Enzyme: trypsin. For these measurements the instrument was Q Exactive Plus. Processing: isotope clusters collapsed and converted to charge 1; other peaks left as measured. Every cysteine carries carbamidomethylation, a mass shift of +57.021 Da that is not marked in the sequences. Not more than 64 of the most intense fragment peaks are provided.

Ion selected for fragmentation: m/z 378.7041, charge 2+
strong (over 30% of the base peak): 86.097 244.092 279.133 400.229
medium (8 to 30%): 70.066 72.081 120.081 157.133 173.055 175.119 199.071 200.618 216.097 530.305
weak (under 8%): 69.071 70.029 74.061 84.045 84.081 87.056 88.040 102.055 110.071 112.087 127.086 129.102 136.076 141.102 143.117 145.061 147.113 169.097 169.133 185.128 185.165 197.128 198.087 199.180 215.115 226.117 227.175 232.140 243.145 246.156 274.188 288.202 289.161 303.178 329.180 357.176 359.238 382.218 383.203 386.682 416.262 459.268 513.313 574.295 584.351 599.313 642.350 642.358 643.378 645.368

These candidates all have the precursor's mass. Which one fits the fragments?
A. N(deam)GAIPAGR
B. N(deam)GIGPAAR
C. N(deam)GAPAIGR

A (N(deam)GAIPAGR).

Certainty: highly likely
Peak labels: y1 (175.12); y2 (232.14); y3 (303.18); y4 (400.23); y4 2+ (200.62); y5 (513.31); y6 (584.35); b2 (173.06); b3 (244.09); b4 (357.18); y2-NH3 (215.12); y4-H2O (382.22); y4-NH3 (383.20); a1 (88.04); a2 (145.06); a3 (216.10); a4 (329.18); internal-PA-CO (141.10); internal-AI-CO (157.13); internal-PA (169.10); internal-AI (185.13); internal-PAG (226.12); Imm-P (70.07); Imm-L/I (86.10); Imm-R-NH3 (112.09)